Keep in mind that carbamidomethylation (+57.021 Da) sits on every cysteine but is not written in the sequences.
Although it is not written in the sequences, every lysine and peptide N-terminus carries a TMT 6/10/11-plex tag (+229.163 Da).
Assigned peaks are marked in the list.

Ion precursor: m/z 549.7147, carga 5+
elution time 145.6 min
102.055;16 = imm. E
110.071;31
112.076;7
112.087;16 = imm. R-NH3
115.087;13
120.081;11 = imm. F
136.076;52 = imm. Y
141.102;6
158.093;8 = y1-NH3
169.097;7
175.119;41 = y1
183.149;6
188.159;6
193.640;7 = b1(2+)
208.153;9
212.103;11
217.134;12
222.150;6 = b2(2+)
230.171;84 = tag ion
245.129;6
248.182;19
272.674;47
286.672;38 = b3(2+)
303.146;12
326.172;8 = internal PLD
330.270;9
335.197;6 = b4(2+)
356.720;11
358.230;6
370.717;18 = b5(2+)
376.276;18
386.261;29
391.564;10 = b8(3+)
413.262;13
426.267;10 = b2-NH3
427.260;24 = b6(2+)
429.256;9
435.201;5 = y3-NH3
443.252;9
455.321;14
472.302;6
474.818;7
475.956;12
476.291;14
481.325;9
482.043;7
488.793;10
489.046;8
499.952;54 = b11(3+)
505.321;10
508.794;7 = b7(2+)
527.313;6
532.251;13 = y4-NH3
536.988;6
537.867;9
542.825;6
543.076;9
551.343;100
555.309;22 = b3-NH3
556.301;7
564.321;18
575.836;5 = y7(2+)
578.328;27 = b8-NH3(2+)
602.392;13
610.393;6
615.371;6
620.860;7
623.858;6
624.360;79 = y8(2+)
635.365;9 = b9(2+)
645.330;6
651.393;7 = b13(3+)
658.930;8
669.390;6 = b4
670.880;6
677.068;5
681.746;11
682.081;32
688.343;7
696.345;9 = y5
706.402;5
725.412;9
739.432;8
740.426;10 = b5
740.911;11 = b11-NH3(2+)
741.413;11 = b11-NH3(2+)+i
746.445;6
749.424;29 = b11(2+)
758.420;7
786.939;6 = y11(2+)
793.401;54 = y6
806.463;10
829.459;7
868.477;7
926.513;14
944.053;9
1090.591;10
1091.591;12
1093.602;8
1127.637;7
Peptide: RGEPAIYRPLDPKPFPNYR, 0.99
Modified residues: only the fixed ones | Elemental formula: C122[13C]8H200N32[15N]2O31 | Precursor error: +1.6 ppm | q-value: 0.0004 | Order taken from the database: L10-D11, F15-Y18

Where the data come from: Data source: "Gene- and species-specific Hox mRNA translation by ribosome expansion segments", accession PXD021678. In terms of species, the sample is from Mus musculus. The study asks how a stem-loop in the 5' UTR of mouse Hoxa9 mRNA recruits ribosomes through rRNA expansion segment ES9S. RNA-protein complexes were pulled down with 4xS1m-aptamer fusion RNAs (Hoxa9 elements P3 and P4 in C3H/10T1/2 cell lysate; Hoxa9 IRES180 and an unrelated viral IRES in E11.5 embryo lysate) against an aptamer-only control, and quantified by TMT 6plex. For digestion, trypsin was used. Which instrument and fragmentation? LTQ Orbitrap Elite and HCD.